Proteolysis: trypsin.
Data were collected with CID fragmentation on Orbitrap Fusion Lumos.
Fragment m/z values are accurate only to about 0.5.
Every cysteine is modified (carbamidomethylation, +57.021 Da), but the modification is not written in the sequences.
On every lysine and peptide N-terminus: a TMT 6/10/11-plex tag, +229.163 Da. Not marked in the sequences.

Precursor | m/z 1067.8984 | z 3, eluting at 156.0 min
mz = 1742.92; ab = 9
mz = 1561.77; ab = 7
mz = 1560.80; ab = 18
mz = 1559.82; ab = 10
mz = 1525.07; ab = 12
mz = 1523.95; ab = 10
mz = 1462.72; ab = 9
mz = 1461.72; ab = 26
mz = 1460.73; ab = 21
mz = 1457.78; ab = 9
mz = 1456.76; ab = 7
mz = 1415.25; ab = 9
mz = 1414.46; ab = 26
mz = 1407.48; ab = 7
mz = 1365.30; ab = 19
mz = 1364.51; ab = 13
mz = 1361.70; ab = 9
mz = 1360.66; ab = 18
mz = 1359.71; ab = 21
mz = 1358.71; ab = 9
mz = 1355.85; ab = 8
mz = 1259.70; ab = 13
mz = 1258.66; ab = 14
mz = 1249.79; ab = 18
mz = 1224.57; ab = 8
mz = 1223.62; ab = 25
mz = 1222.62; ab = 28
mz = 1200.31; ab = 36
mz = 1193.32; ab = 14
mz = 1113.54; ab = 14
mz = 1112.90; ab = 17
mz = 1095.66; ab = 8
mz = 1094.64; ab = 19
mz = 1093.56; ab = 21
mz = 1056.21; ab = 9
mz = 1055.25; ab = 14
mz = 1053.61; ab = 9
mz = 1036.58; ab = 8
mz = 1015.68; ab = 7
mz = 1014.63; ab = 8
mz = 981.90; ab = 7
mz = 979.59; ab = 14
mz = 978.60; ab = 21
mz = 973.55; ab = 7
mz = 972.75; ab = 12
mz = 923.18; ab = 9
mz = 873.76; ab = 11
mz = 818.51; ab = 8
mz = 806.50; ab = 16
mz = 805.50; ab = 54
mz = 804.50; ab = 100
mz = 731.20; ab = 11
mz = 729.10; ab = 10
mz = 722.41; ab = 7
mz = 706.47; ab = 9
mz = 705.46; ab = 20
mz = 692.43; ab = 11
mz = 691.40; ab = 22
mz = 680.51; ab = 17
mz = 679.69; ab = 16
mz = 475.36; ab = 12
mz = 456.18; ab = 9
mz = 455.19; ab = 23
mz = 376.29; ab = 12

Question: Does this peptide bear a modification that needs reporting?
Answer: No, none.

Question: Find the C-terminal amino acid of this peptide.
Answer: It is lysine (K).

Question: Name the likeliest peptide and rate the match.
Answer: CTSLLPLEDVVSVVTHEDCITEVK
Match confidence: 0.99

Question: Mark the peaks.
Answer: 804.50 = b5 | 805.50 = b5 M+1 | 1222.62 = y8 | 1223.62 = y8 M+1 | 691.40 = b4 | 1359.71 = y9 | 1460.73 = y10 | 978.60 = y6 | 1093.56 = y7 | 705.46 = y4 | 1360.66 = y9 M+1 | 680.51 = y9++ | 1112.90 = b18++ | 1258.66 = b9 | 979.59 = y6 M+1 | 1055.25 = b17++ | 1364.51 = b22++ | 1259.70 = b9 M+1 | 376.29 = y1 | 475.36 = y2 | 972.75 = y15++ | 873.76 = y13++ | 692.43 = b4 M+1 | 729.10 = b11++ | 1559.82 = y11 | 923.18 = y14++ | 706.47 = y4 M+1 | 1014.63 = b7 | 818.51 = y5 | 1456.76 = b11